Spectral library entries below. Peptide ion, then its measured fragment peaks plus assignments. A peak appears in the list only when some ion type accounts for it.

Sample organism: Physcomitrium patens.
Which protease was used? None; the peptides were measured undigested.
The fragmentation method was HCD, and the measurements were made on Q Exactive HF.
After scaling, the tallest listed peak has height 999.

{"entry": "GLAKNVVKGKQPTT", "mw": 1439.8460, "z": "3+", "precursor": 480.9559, "mz": [143.118, 171.113, 199.108, 200.140, 221.113, 314.183, 318.166, 380.222, 424.257, 461.949, 474.953, 484.288, 536.312, 553.346, 553.844, 562.351, 583.357, 600.360, 626.873, 631.341, 635.878, 661.401, 682.425, 759.436, 858.504], "ab": [980, 363, 106, 166, 89, 128, 333, 141, 151, 95, 278, 168, 129, 98, 134, 322, 773, 258, 128, 435, 999, 124, 297, 669, 111], "ann": ["a2", "b2", "int. PT", "int. AK", "y2", "int. AKN", "y3", "y7^2+", "y12^3+", "y13^3+", "p-H2O^3+", "b5", "y10^2+", "b11-H2O^2+", "b11-H2O^2+ M+1", "b11^2+", "b6", "y11^2+", "y12-H2O^2+", "y6", "y12^2+", "b13^2+", "b7", "y7", "y8"]}
Match confidence: 99%

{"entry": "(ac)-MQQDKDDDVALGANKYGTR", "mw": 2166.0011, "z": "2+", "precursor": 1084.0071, "mz": [302.116, 333.188, 372.151, 496.251, 566.318, 624.346, 738.389, 788.324, 809.427, 811.911, 866.448, 869.425, 903.352, 924.944, 979.532, 988.975, 997.481, 997.983, 1018.379, 1050.569, 1075.002, 1075.501, 1149.638, 1264.664, 1301.570, 1379.691, 1494.719, 1622.813, 1737.841], "ab": [140, 181, 90, 173, 103, 88, 121, 245, 92, 426, 493, 91, 217, 96, 279, 179, 85, 124, 322, 458, 448, 999, 415, 278, 110, 318, 348, 99, 125], "ann": ["b2", "y3", "int. QQD", "y4", "y11-H2O^2+", "y5", "y6", "b6", "y7", "y15^2+", "y8", "y16^2+", "b7", "y17-NH3^2+", "y9", "y18-NH3^2+", "y18^2+", "y18^2+ M+1", "b8", "y10", "p-H2O^2+", "p-NH3^2+", "y11", "y12", "b11", "y13", "y14", "y15", "y16"]}
Match confidence: 99%

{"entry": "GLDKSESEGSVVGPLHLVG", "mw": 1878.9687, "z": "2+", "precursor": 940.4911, "mz": [244.129, 414.235, 425.251, 630.310, 635.386, 692.409, 791.478, 796.900, 846.384, 853.441, 855.438, 902.975, 931.484, 1034.598, 1089.507, 1163.637, 1170.568, 1188.576, 1245.602, 1250.670, 1379.716, 1455.732, 1466.748], "ab": [311, 254, 302, 201, 170, 732, 352, 852, 175, 999, 174, 972, 288, 284, 214, 196, 182, 503, 188, 503, 292, 274, 659], "ann": ["int. DK", "b4", "y4", "b6", "y6", "y7", "y8", "b16^2+", "b8", "b17^2+", "y17^2+", "b18^2+", "p-H2O^2+", "y11", "b11", "y12", "b12-H2O", "b12", "b13", "y13", "y14", "b15", "y15"]}
Match confidence: 99%

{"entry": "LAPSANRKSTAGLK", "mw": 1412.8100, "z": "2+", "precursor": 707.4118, "mz": [129.102, 147.113, 157.133, 185.128, 260.197, 317.218, 388.256, 489.304, 576.336, 577.818, 606.347, 606.843, 615.353, 634.361, 650.871, 698.409, 698.907, 710.395, 838.491, 925.524, 974.576, 1045.613, 1097.608, 1132.644, 1154.629, 1229.698, 1267.713], "ab": [18, 32, 49, 54, 18, 47, 21, 18, 28, 28, 58, 110, 999, 55, 157, 203, 212, 17, 26, 17, 19, 17, 43, 27, 33, 125, 42], "ann": ["y1-H2O", "y1", "a2", "b2", "y2", "y3", "y4", "y5", "y6", "b12^2+", "y12-H2O^2+", "y12-NH3^2+", "y12^2+", "b13^2+", "y13^2+", "p-H2O^2+", "p-NH3^2+", "b7", "b8", "b9", "y9", "y10", "b11", "y11", "b12", "y12", "b13"]}
Match confidence: 99%

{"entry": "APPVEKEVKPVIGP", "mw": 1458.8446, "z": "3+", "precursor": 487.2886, "mz": [141.102, 169.097, 169.134, 173.092, 197.129, 286.177, 326.171, 438.308, 454.267, 463.610, 482.298, 548.323, 583.309, 588.854, 597.859, 610.393, 637.379, 646.385, 682.378, 694.911, 709.461, 838.503, 966.598, 1095.639, 1176.696], "ab": [709, 397, 200, 719, 227, 74, 97, 79, 88, 111, 115, 74, 87, 128, 66, 83, 258, 999, 152, 196, 70, 81, 66, 90, 126], "ann": ["a2", "b2", "int. PV-CO", "y2", "int. PV", "y3", "int. PVE", "int. KPVI", "int. PVEK", "y13^3+", "y5", "y10^2+", "int. PVEKE", "y11-H2O^2+", "y11^2+", "y6", "y12-H2O^2+", "y12^2+", "int. PVEKEV", "y13^2+", "y7", "y8", "y9", "y10", "y11-H2O"]}
Match confidence: 99%